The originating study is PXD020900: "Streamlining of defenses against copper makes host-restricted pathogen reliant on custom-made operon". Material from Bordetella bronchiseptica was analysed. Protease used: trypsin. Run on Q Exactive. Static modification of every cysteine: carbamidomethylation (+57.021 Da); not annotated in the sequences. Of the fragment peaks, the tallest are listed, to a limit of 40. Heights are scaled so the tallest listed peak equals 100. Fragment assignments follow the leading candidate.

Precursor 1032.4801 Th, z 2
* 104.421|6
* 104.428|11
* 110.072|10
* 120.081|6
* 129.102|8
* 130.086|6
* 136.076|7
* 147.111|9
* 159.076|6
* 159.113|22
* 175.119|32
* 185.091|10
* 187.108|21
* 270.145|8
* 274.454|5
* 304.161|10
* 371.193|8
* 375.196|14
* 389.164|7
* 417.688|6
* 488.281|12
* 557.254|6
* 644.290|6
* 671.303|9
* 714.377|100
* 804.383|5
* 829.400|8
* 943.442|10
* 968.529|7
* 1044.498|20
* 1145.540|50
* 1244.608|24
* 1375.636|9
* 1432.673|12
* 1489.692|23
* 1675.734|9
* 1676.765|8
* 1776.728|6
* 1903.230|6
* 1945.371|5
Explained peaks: 175.119 is y1 +R | 304.161 is y2 +E | 375.196 is y3 +A | 488.281 is y4 +L | 714.377 is y6 +PE | 829.400 is y7 +D | 943.442 is y8 +N | 1044.498 is y9 +T | 1145.540 is y10 +T | 1244.608 is y11 +V | 1375.636 is y12 +M | 1432.673 is y13 +G | 1489.692 is y14 +G | 1675.734 is y16 +GE | 187.108 is b2 +SV | 270.145 is b3-H2O | 371.193 is b4-H2O | 557.254 is b6-H2O | 671.303 is b8-H2O | 159.113 is a2 | 159.076 is int(TG) | 389.164 is int(TTGE)
Match: SVTTGEGGMVTTNDPELAER
ID confidence: high
Could also be: -
Precursor error: -1.0 ppm; Explained intensity: 77%; Cleavages seen: 15 of 19; From protein: Spore coat polysaccharide biosynthesis protein SpsC (L490_4979, A0ABR4RGK5); Location: 188-207; Species: Bordetella bronchiseptica; Order not fixed by the main ion series: S1-V2, G5-E6, P15-E16